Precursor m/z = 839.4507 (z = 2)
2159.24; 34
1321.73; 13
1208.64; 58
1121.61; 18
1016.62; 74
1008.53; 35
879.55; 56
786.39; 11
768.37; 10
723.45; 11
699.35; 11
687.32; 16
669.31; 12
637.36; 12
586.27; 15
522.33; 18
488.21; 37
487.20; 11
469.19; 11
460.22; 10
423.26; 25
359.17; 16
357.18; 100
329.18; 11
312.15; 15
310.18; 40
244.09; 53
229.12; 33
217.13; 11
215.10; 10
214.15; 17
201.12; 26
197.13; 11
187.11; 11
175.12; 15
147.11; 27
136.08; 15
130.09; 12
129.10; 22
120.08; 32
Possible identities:
#1 IDQISIEELDVIYK	near certain, 99%
Mods: none
Monoisotopic mass: 1676.8873 Da
Mass error: -0.3 ppm
Explained intensity: 56%
Bond coverage: 10 of 13
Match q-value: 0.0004
Measured neutral mass: 1676.887 Da
Ion assignments:
m/z 357.18: b3
m/z 1208.64: y10
m/z 244.09: int. DQ
m/z 310.18: y2
m/z 1008.53: y8
m/z 229.12: b2
m/z 147.11: y1
m/z 201.12: a2
m/z 423.26: y3
m/z 129.10: y1-H2O
m/z 522.33: y4
m/z 1121.61: y9
m/z 136.08: imm. Y
m/z 1321.73: y11
m/z 130.09: y1-NH3
m/z 637.36: y5
m/z 329.18: a3
m/z 187.11: int. DV-CO
m/z 487.20: int. EELD
m/z 215.10: int. DV

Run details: The study's record names Spodoptera frugiperda and Trichoplusia ni. Sample details: strain: Sf21; material: cells; extract: tryptic peptides, high pH reversed-phase prefractionated; method: MaxQuant Andromeda peak list, HCD FTMS. Digestion: trypsin. Note that fragments of known charge are reported as if singly charged.